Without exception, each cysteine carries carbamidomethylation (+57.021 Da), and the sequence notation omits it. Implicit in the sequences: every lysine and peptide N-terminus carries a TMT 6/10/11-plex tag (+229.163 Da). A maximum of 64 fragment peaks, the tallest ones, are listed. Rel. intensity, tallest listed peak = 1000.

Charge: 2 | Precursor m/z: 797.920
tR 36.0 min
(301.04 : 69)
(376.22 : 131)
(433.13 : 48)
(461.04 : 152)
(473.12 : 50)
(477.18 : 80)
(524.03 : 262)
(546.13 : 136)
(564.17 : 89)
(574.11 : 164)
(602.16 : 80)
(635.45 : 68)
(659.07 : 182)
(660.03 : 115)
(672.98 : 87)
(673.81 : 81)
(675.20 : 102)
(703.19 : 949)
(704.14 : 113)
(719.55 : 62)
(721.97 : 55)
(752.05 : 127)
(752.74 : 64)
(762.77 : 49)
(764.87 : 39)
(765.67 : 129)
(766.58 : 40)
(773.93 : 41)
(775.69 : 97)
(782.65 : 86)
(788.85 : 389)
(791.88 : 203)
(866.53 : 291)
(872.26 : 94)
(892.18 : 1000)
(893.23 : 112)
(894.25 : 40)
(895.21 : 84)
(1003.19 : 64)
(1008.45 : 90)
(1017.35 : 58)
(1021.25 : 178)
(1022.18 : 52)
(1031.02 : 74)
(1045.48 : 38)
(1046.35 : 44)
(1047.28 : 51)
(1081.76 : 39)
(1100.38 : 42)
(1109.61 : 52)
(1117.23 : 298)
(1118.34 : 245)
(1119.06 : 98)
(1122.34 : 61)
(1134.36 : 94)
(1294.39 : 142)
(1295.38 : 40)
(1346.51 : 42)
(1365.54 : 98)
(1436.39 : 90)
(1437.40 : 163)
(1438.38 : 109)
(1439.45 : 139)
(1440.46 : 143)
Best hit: ACIEPCASTK
Probability: 99%
Modifications: only the fixed ones
Molecular formula: C61[13C]8H117N15[15N]2O21S2
From protein: Protocadherin 17 (Pcdh17, Q5HZI5)
Position in protein: 1040-1049
Organism: Mus musculus
Interpreted peaks:
| m/z | ion |
|---|---|
| 301.04 | b1 |
| 376.22 | y1 |
| 433.13 | a2 |
| 461.04 | b2 |
| 477.18 | y2 |
| 546.13 | a3 or y3-H2O |
| 564.17 | y3 |
| 574.11 | b3 |
| 675.20 | a4 |
| 703.19 | b4 |
| 704.14 | b4 isotope |
| 788.85 | prec-H2O++ |
| 892.18 | y6 |
| 893.23 | y6 isotope |
| 1021.25 | y7 |
| 1022.18 | y7 isotope |
| 1100.38 | b8-H2O |
| 1118.34 | b8 |
| 1134.36 | y8 |
| 1294.39 | y9 |
| 1295.38 | y9 isotope |

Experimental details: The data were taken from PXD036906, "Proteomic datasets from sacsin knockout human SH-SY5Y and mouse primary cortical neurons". The analysed material came from Mus musculus. The digesting enzyme was trypsin. Fragmentation mode: CID. Fragment tolerance: 0.5 m/z.